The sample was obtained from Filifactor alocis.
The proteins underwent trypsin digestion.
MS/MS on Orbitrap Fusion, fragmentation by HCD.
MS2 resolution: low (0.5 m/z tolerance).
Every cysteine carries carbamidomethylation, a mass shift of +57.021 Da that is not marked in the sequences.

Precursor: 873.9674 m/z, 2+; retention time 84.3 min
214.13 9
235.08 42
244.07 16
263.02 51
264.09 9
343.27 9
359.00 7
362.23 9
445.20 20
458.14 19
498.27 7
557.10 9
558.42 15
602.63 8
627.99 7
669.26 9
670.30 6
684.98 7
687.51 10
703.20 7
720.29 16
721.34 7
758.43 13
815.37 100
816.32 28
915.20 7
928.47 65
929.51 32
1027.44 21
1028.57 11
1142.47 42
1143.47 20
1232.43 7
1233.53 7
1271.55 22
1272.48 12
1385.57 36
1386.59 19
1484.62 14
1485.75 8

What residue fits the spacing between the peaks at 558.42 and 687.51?
Spacing 129.09 -> glutamate (E), residue mass 129.04.

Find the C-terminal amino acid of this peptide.
Lysine, K.

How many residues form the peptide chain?
Number of residues: 17.

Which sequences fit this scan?
VYVNEDVIGAELGGALK
Est. probability: 99%
Also possible: none found

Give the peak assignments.
445.20 is y5, 558.42 is y6, 687.51 is y7, 758.43 is y8, 815.37 is y9, 928.47 is y10, 1027.44 is y11, 1142.47 is y12, 1271.55 is y13, 1385.57 is y14, 1484.62 is y15, 263.02 is b2, 362.23 is b3, 720.29 is b6, 669.26 is y7-H2O, 458.14 is b4-H2O, 703.20 is b6-NH3, 915.20 is b8-NH3, 235.08 is a2, 721.34 is b6 isotope, 816.32 is y9 isotope, 929.51 is y10 isotope, 1028.57 is y11 isotope, 1143.47 is y12 isotope, 1272.48 is y13 isotope, 1386.59 is y14 isotope, 1485.75 is y15 isotope

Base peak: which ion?
Peak m/z 815.37 -> y9: the last 9 residues (GAELGGALK), charge 1+.